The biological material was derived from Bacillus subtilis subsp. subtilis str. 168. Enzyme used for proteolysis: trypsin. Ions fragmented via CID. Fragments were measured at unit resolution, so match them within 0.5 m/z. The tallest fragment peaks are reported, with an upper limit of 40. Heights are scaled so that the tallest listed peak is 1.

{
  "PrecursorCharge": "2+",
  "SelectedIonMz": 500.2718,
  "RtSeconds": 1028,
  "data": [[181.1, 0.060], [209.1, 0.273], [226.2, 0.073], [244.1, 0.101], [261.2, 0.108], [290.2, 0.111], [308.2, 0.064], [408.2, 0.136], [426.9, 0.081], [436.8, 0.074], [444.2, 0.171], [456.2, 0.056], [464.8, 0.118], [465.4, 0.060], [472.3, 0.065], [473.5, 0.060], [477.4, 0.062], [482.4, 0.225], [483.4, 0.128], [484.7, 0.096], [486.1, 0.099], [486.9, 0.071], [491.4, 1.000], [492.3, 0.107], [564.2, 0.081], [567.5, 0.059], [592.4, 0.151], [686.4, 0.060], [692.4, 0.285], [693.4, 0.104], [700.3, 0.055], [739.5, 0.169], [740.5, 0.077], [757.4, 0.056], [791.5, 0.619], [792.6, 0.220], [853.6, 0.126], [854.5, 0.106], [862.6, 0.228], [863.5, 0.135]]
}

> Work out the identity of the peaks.
y2 261.2; y3 408.2; y6 692.4; y7 791.5; y8 862.6; b2 209.1; b3 308.2; b6 592.4; b7 739.5; b8 853.6; y2-NH3 244.1; b3-H2O 290.2; a2 181.1; prec-H2O++ 491.4; y6 M+1 693.4; b7 M+1 740.5; y7 M+1 792.6; y8 M+1 863.5

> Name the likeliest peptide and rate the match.
  HAVGNIFNK (confidence 99%)

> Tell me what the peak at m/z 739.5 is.
The signal at m/z 739.5 corresponds to b7, namely the first 7 residues (HAVGNIF), charge 1+.